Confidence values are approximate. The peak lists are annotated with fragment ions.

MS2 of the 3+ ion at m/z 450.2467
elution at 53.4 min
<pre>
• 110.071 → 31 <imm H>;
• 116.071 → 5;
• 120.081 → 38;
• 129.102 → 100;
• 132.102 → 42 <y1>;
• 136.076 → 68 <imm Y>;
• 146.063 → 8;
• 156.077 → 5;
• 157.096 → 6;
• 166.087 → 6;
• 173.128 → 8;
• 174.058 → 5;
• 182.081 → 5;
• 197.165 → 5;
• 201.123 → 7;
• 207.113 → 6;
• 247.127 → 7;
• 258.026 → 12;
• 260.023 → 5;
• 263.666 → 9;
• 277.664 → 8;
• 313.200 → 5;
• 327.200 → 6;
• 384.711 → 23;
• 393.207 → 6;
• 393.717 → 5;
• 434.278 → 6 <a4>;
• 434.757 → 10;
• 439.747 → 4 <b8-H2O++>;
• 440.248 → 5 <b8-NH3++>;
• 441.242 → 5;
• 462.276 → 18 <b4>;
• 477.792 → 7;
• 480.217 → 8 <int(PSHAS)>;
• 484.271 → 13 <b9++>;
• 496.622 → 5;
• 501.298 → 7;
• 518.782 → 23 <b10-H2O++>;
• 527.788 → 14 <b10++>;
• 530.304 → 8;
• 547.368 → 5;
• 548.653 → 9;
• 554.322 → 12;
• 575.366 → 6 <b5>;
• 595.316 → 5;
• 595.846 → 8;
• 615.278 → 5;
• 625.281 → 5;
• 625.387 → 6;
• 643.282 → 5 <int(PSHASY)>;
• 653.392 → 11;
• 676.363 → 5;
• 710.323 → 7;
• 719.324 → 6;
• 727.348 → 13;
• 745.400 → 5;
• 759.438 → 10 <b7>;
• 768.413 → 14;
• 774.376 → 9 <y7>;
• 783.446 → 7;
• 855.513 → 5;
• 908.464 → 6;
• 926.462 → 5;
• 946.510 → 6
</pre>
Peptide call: KYGLLPSHASYL 0.99
Molecular formula: C64H97N15O17
Calculated mass: 1347.7187 Da
Precursor mass error: -0.3 ppm
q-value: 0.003

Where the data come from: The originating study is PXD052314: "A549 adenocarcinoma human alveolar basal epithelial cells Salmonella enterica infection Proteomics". Species in the dataset: Escherichia coli and Homo sapiens. A549 cells infected with Salmonella enterica; MAPP proteasome-peptide isolation, proteasome pull-down and whole-cell extract; trypsin digestion for shotgun; label-free LC-MS/MS on Orbitrap Exploris 480. Sample conditions: strain: A549; material: cells. No protease was used to prepare these peptides. Mass spectrometer: Orbitrap Exploris 480. Fragmentation method: HCD.